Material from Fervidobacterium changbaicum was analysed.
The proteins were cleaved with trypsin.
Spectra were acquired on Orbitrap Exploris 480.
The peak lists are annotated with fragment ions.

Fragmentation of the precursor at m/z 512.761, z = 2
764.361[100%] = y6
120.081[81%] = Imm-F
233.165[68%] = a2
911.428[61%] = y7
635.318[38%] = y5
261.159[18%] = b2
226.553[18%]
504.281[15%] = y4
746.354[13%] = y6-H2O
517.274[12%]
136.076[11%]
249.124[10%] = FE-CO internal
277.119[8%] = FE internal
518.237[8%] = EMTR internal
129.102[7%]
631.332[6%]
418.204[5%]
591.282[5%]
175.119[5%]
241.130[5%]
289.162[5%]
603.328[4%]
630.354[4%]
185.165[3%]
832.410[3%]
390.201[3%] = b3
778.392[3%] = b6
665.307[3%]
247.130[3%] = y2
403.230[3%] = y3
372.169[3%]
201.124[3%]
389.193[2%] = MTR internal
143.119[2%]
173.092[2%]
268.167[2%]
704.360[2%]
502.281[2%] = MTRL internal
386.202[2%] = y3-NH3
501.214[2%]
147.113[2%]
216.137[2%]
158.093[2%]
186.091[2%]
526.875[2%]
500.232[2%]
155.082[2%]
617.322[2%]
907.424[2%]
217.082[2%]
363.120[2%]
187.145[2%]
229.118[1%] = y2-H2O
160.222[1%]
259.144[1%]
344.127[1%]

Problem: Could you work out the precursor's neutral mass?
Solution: Computed: 1023.507 Da. Method: (m/z − 1.00728) × 2.

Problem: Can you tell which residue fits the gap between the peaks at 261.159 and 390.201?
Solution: The step is 129.042; glutamate (E) has residue mass 129.043 and matches it.

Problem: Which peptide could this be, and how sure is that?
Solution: IFEMTRLD
Probability: 99%

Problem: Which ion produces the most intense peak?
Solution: You are looking at y6 at m/z 764.361, which corresponds to the last 6 residues (EMTRLD), charge 1+.

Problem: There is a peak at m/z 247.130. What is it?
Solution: m/z 247.130 = y2; the last 2 residues (LD), charge 1+.